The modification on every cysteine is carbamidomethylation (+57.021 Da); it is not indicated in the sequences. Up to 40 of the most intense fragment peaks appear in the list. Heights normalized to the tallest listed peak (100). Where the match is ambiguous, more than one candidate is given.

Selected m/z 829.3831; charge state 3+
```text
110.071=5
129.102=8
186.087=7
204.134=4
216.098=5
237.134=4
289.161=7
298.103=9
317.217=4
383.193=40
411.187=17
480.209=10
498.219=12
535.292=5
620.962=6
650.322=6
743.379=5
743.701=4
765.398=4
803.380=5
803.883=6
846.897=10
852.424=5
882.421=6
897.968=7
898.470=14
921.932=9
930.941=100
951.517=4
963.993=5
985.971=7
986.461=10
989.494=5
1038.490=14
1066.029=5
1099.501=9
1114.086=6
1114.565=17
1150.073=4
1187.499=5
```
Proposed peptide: SMNLRPEEDDVPWEDLRDNR
Certainty: toss-up, 60%
Precursor neutral mass: 2485.127 Da
Fragment assignments: 289.161 (y2); 650.322 (y10^2+); 1099.501 (b18^2+); 1187.499 (b10)

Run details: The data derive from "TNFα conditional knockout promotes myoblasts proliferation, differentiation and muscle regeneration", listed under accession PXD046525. The specimen is from Mus musculus. Sample details: material: primary myoblasts; genotype: floxed control (Tnf flox); time: 2 days differentiation; extract: nuclear protein fraction. Cleaved with trypsin. Data were collected with HCD fragmentation on Orbitrap Exploris 480.